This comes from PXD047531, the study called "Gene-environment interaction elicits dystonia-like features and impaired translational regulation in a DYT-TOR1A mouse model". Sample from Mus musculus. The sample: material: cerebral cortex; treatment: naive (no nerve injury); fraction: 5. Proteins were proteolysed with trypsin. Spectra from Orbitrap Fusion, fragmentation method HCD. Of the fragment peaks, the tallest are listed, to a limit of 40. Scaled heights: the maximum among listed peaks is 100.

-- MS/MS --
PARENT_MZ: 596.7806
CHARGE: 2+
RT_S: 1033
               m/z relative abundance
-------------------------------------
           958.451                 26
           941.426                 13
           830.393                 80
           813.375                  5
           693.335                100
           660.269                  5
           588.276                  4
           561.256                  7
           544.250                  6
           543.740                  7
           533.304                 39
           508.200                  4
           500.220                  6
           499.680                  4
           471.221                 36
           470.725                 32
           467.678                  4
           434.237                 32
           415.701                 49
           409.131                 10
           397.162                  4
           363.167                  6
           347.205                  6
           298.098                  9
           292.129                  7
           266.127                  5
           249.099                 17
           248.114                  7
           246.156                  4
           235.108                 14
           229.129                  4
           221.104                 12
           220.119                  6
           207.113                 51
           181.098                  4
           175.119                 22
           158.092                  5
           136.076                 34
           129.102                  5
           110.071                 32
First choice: AYQHC(cam)VSTAR
Confidence in the match: near certain, 99%
Chemical formula: C49H77N17O16S; Monoisotopic mass: 1191.5455 Da; Explained intensity: 87%
Interpreted peaks: y6 693.34; y7 830.39; a2 207.11; y7^2 415.70; y5 533.30; y8-NH3^2 471.22; imm. Y 136.08; y4 434.24; imm. H 110.07; y8-H2O^2 470.73; y8 958.45; y1 175.12; b2 235.11; y8-NH3 941.43; int HC(cam) 298.10; int YQ 292.13; y9^2 561.26; b3 363.17; b4 500.22; y3 347.21; int QH 266.13; y7-NH3 813.38; y1-NH3 158.09; y2 246.16; int HC(cam)V 397.16; y2-NH3 229.13